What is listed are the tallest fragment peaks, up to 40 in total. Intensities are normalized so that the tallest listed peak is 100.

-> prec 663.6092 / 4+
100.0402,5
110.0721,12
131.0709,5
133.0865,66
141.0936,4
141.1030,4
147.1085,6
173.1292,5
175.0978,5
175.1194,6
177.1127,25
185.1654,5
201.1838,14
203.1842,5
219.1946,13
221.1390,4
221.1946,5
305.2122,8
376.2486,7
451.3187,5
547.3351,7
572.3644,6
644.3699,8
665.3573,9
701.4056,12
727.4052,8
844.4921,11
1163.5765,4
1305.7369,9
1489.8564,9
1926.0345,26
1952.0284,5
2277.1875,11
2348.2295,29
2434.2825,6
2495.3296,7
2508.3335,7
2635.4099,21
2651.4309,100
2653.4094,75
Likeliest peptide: [+304.2054]-VIQAEGSNSSM[+15.9949]LAEIEVLRQR with an M+1 precursor
Certainty: weak, 40%
Close rivals: none
What each peak is: y1 +R 175.1194; y4 +LRQ 572.3644; b19 2348.2295; tag ion 305.2122

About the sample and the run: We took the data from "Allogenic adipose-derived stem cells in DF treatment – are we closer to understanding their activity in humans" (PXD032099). Origin (species): Homo sapiens. The sample: material: wound scraping; clinical group: neuropathic diabetic foot ulcer. Proteins were proteolysed with trypsin. Instrument = Q Exactive. Fragment peaks have been charge-reduced to 1+ wherever their charge could be determined.